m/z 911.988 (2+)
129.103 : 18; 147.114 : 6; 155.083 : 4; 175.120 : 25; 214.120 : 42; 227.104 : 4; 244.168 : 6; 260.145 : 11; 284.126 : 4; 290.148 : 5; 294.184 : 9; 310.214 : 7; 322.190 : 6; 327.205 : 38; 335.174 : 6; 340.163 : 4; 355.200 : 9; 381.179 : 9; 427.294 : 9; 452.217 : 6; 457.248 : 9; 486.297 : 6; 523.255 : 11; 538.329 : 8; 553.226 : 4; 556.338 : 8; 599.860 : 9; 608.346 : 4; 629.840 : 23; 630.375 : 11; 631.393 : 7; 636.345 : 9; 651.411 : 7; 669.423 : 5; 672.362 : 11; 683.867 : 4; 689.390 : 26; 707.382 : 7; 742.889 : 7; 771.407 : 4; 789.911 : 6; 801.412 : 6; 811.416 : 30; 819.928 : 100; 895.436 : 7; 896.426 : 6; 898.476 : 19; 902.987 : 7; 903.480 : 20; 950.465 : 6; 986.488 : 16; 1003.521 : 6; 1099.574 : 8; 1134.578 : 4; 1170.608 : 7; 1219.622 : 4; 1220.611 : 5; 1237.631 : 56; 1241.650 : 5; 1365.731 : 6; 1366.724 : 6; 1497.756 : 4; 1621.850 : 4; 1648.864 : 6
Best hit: VNIMKPNQPSGSIYFK
Reliability: 99%
Mods: none | Elemental formula: C83H131N21O23S | Calculated monoisotopic mass: 1821.9447 Da | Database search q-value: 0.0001 | From protein: Vitellogenin domain-containing protein (IscW_ISCW004526, B7PH02) | Residues: 617-632 | Taxon: Ixodes scapularis
Ion assignments: 147.114 is y1 | 294.184 is y2 | 457.248 is y3 | 898.476 is y8 | 1237.631 is y11 | 1365.731 is y12 | 214.120 is b2 | 327.205 is b3 | 1366.724 is b13 | 683.867 is b13++ | 129.103 is y1-H2O | 1219.622 is y11-H2O | 1220.611 is y11-NH3 | 902.987 is p-H2O++ | 903.480 is p-NH3++ | 340.163 is internal-PNQ

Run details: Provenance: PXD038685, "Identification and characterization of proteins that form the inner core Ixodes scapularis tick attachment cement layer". Species listed for the study: Ixodes scapularis and Oryctolagus cuniculus. Experimental condition: extract: urea protein extract, trypsin digest. Cleavage enzyme: trypsin. Mass spectrometer used: Q Exactive HF.